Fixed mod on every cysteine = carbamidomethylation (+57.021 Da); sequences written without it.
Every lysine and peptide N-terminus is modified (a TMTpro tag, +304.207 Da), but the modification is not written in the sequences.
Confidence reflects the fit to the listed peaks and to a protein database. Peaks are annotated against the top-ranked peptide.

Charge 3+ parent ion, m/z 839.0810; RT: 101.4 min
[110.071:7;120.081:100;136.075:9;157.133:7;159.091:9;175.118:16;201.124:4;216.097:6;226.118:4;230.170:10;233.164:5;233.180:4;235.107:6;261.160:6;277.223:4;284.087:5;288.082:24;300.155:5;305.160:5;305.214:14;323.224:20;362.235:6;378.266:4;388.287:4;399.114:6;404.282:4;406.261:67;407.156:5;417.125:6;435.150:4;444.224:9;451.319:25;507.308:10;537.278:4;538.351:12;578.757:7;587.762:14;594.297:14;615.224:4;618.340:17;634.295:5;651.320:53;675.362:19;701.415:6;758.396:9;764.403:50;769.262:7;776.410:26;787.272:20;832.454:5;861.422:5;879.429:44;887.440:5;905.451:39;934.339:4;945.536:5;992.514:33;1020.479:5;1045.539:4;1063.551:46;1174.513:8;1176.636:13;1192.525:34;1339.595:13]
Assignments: y1 = 175.118, y4 = 537.278, y5 = 594.297, y6 = 651.320, y7 = 764.403, y8 = 879.429, y9 = 992.514, y10 = 1063.551, y11 = 1176.636, b1 = 406.261, b3 = 618.340, b4 = 675.362, b5 = 776.410, b6 = 905.451, b7 = 1020.479, b9 = 1192.525, b10 = 1339.595, y2-NH3 = 305.160, y6-NH3 = 634.295, y8-H2O = 861.422, y10-H2O = 1045.539, b5-H2O = 758.396, b6-H2O = 887.440, b9-H2O = 1174.513, a1 = 378.266, TN internal = 216.097, FL-CO internal = 233.164, FL internal = 261.160, N(+0.98)GD internal = 288.082, ALD internal = 300.155, EN(+0.98)GD internal = 417.125, N(+0.98)GDF internal = 435.150, PDGTEN(+0.98) internal = 615.224, imm F = 120.081, intact tag = 305.214
Candidate: TPDGTEN(+0.98)GDFLALDLGGTNFR (99%)
Modifications: deamidation on N7
Elemental formula: C103[13C]7H168N26[15N]2O39
Calculated monoisotopic mass: 2514.2199 Da
Explained intensity: 75%
Backbone bonds with an ion: 16 of 20
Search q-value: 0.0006
From protein: Hexokinase-1 (HK1, P19367)
Observed mass: 2514.221 Da
Order taken from the database: P2-D3, G8-D9, T18-F20

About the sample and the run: The sample is from Homo sapiens. The proteins were cleaved with trypsin. MS2 spectra: HCD, acquired on Orbitrap Exploris 480.